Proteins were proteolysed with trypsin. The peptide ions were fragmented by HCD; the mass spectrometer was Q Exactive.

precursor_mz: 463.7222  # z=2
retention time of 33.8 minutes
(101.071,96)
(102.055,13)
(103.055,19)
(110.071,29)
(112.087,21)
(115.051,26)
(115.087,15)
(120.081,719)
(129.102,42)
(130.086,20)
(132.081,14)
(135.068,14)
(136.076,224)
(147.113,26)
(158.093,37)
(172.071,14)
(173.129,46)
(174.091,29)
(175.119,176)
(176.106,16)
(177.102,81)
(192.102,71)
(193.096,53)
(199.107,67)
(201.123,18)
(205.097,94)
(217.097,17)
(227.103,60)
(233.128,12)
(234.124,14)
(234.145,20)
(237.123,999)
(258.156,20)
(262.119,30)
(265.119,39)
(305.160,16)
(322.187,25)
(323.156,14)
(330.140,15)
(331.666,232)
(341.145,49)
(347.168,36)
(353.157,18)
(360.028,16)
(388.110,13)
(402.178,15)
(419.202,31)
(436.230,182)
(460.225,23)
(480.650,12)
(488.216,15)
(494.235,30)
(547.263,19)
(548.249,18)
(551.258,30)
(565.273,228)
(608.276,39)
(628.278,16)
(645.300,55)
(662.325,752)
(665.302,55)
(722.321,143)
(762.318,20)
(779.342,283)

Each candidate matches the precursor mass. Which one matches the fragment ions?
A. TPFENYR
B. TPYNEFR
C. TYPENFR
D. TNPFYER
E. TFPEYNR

C

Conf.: 0.99
Ions assigned:
102.055,immonium E
112.087,immonium R-17
120.081,immonium F
136.076,immonium Y
158.093,y1-17
175.119,y1
199.107,internal PE-28
227.103,internal PE
234.124,internal NF-28
237.123,a2
262.119,internal NF
265.119,b2
305.160,y2-17
322.187,y2
323.156,y5-17^2
331.666,y5^2
341.145,internal PEN
419.202,y3-17
436.230,y3
488.216,internal PENF
547.263,y4-18
548.249,y4-17
565.273,y4
645.300,y5-17
662.325,y5